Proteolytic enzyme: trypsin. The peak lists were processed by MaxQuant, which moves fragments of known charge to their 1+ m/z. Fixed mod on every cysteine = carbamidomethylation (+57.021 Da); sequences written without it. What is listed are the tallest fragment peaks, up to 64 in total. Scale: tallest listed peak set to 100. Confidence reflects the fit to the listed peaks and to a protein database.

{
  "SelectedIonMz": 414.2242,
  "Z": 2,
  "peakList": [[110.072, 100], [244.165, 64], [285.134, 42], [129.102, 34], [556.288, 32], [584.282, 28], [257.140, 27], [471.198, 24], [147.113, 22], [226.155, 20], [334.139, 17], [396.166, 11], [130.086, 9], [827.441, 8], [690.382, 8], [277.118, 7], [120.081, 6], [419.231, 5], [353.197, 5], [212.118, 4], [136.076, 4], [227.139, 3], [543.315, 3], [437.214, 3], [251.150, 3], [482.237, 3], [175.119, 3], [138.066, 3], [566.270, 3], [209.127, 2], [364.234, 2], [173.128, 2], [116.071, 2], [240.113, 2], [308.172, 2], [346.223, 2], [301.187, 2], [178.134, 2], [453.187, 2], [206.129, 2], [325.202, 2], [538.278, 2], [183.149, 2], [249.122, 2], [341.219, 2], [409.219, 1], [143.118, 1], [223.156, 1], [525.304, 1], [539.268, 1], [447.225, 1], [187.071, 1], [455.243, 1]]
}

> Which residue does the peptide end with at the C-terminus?
Lysine, written K.

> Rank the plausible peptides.
HFEGLPK (prob. 90%) or HFDAIPK (prob. 10%)
More than one peptide fits the precursor and some of the fragments.

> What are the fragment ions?
147.11 y1
244.17 y2
543.32 y5
690.38 y6
285.13 b2
471.20 b4
584.28 b5
129.10 y1-H2O
130.09 y1-NH3
226.16 y2-H2O
227.14 y2-NH3
525.30 y5-H2O
396.17 b3-H2O
453.19 b4-H2O
566.27 b5-H2O
257.14 a2
556.29 a5
827.44 precursor
187.07 internal EG
249.12 internal FE-CO
277.12 internal FE
334.14 internal FEG
447.23 internal FEGL
110.07 imm H
120.08 imm F

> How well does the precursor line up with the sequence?
The expected m/z is 414.2241, making the error +0.1 ppm.